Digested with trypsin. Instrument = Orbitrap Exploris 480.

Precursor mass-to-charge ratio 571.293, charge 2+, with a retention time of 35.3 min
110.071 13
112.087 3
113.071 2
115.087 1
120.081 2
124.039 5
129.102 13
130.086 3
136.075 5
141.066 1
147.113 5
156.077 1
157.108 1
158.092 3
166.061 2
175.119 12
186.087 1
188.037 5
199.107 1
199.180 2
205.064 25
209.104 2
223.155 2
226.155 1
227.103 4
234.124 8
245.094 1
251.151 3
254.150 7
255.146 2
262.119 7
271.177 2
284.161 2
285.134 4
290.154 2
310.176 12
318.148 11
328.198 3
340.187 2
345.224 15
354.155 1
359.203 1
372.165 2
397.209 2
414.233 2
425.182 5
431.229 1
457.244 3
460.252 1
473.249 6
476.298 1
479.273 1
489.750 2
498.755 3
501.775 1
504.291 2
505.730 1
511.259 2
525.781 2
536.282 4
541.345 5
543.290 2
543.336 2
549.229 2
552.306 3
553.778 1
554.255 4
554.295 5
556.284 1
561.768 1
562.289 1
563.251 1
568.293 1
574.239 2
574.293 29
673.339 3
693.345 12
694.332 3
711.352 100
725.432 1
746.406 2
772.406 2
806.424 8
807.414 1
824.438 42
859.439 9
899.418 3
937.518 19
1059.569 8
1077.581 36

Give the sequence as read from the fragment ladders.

Precursor at m/z 571.293 and 2+, hence neutral mass 1140.571 Da.

From a start of water plus a proton (19.018), the y ions read from the C-terminal end:
y1 175.119: +156.101 = R
y3 359.203: +184.084 = possibly P + S
y4 473.249: +114.046 = N
y5 574.293: +101.044 = T
y6 711.352: +137.059 = H
y7 824.438: +113.086 = L/I
y8 937.518: +113.080 = L/I
MH+ exceeds the last y ion by 204.06, corresponding to possibly G + M(+15.99)

From a start of one proton (1.007), the b ions read from the N-terminal end:
b2 205.064: +204.057 = possibly G + M(+15.99)
b3 318.148: +113.084 = L/I
b4 431.229: +113.081 = L/I
b5 568.293: +137.064 = H

Reading, N- to C-terminus: [204.057 Da]LLHTN[184.084 Da]R (unresolved stretches are given as masses). I and L are not distinguished.

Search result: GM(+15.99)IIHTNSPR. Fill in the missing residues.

204.057 Da is GM(+15.99), whose residues add up to 204.057.
184.084 Da is SP, whose residues add up to 184.085.
The peptide's calculated mass is 1140.571 Da.

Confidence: very strong, 99%
What each peak is:
Imm-H 110.071
Imm-R-NH3 112.087
b2-CH4SO 141.066
y1-H2O 157.108
y1-NH3 158.092
y1 175.119
b2 205.064
internal-IH-CO 223.155
internal-IH 251.151
b3-CH4SO 254.150
y2-NH3 255.146
a3 290.154
b3 318.148
y3 359.203
b4 431.229
y4 473.249
b5-CH4SO 504.291
y5-H2O 556.284
precursor-H2O²⁺ 562.289
b5 568.293
y5 574.293
y6-H2O 693.345
y6-NH3 694.332
y6 711.352
y7-H2O 806.424
y7-NH3 807.414
y7 824.438
y8 937.518